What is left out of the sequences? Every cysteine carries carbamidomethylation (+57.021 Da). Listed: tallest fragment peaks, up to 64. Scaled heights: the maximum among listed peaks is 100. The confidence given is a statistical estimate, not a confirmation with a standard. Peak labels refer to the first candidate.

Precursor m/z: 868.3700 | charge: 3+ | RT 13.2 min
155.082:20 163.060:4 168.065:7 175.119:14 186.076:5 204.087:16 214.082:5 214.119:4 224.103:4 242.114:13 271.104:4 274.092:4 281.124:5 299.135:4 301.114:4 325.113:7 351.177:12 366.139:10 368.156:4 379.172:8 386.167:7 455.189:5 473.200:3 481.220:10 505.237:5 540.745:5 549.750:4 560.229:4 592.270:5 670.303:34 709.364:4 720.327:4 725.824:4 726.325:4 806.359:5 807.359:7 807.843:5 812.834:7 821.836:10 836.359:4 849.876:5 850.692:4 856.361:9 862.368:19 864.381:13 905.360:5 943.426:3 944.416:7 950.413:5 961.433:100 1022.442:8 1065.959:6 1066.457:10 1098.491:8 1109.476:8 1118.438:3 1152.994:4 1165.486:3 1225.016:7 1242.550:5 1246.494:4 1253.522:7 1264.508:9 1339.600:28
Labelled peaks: 175.119 y(1), 505.237 y(5), 592.270 y(6), 720.327 y(7), 807.359 y(8), 864.381 y(9), 961.433 y(10), 481.220 y(10)^2+, 1098.491 y(11), 549.750 y(11)^2+, 1242.550 y(13), 1339.600 y(14), 670.303 y(14)^2+, 806.359 y(17)^2+, 849.876 y(18)^2+, 950.413 y(20)^2+, 1022.442 y(22)^2+, 1065.959 y(23)^2+, 1109.476 y(24)^2+, 1152.994 y(25)^2+, 1225.016 y(27)^2+, 1253.522 y(28)^2+, 155.082 b(2), 242.114 b(3), 299.135 b(4), 386.167 b(5), 473.200 b(6), 560.229 b(7), 905.360 b(11), 1264.508 b(15), 821.836 b(19)^2+, 943.426 y(10)-18, 944.416 y(10)-17, 540.745 y(11)-18^2+, 725.824 y(15)-17^2+, 224.103 b(3)-18, 281.124 b(4)-18, 368.156 b(5)-18, 455.189 b(6)-18, 1118.438 b(14)-18, 1246.494 b(15)-18, 812.834 b(19)-18^2+, 214.119 a(3), 862.368 precursor-18^3+, 379.172 int. PGSH, 726.325 y(15)-17^2+ 13C, 1066.457 y(23)^2+ 13C
Match: PGSGSSSGSSNSGSQPGSHPGSQSGSGER (90%)
Molecular formula: C98H155N37O47
Monoisotopic mass: 2602.0876 Da
Explained intensity: 81%
Backbone bonds with an ion: 20 of 28
Observed mass: 2602.088 Da
Residues whose order the peaks leave open: G8-S9, S10-N11, G13-Q15, G17-S18, G25-E28

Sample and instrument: Enzymatic digestion was performed using trypsin. These are HCD spectra.